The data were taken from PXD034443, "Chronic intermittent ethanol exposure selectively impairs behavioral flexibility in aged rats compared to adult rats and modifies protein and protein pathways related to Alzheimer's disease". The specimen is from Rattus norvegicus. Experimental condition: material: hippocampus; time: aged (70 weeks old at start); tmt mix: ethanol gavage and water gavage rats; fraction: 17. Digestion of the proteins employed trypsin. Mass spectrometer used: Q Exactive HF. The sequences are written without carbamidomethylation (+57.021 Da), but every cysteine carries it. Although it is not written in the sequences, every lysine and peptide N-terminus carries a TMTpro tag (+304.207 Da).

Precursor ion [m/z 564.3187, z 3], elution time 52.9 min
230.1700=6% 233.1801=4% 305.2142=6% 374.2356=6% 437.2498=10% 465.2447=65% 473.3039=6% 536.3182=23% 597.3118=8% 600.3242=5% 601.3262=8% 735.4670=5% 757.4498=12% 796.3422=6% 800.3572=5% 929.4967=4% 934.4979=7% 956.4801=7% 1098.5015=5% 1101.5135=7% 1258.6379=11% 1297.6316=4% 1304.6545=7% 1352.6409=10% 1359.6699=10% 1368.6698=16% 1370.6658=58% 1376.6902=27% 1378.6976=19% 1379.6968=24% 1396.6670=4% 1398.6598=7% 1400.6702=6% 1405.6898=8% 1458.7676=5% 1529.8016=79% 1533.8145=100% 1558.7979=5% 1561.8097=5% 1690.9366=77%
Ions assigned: no ion series assigned
Sequences that fit: none found
Observed mass: 1689.934 Da